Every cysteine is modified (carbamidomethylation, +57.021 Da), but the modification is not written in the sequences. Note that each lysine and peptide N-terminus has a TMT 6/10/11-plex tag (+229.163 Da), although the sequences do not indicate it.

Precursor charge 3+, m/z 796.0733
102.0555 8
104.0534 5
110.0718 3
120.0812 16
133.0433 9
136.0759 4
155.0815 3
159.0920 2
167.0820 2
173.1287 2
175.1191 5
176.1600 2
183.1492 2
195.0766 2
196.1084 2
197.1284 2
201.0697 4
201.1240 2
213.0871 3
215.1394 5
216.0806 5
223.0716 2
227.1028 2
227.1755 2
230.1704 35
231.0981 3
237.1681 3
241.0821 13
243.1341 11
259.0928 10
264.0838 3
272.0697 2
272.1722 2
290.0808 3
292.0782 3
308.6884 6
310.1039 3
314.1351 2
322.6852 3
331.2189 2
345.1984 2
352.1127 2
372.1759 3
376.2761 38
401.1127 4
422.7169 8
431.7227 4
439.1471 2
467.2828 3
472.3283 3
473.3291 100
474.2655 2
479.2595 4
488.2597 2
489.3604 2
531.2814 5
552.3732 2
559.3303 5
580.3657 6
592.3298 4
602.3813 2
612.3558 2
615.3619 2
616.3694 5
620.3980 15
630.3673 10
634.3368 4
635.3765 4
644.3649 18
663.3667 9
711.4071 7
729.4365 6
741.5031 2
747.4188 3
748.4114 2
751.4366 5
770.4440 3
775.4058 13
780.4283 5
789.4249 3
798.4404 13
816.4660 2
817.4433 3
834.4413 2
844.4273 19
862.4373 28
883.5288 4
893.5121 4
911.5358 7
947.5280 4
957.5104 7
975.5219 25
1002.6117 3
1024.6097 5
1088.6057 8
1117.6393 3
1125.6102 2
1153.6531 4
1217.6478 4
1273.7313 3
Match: PM[Oxidation]GIMSILEEECMFPK
Assignment confidence: 0.75
Alternative assignments: P[Oxidation]MGIMSILEEECMFPK, probability 0.25
Ions assigned, assuming the first: {"y2": 473.3291, "y1": 376.2761, "whole tag": 230.1704, "b6": 862.4373, "b7": 975.5219, "b6-H2O": 844.4273, "b4": 644.3649, "imm(F)": 120.0812, "y3": 620.3980, "b6-CH4SO": 798.4404, "EE-H2O internal": 241.0821, "b5": 775.4058, "LE internal": 243.1341, "EE internal": 259.0928, "imm(C(cam))": 133.0433, "b8": 1088.6057, "imm(E)": 102.0555, "b7-H2O": 957.5104, "b5-CH4SO": 711.4071, "b4-CH4SO": 580.3657, "imm(M)": 104.0534, "b3": 531.2814, "b8-CH4SO": 1024.6097, "y4": 751.4366, "LE-CO internal": 215.1394, "a4": 616.3694, "a7": 947.5280, "b9-CH4SO": 1153.6531, "b9": 1217.6478, "EC internal": 290.0808, "b3-CH4SO": 467.2828, "CM internal": 292.0782, "EE-CO internal": 231.0981, "CM-CO internal": 264.0838, "y2(2+)": 237.1681, "LEE internal": 372.1759, "IL internal": 227.1755, "EC-H2O internal": 272.0697, "SI internal": 201.1240, "CMF internal": 439.1471, "a6": 834.4413, "SI-CO internal": 173.1287}

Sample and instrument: Organism: Mus musculus. Sample details: material: skeletal muscle. Protein cleavage by trypsin. Spectrometer: Q Exactive HF.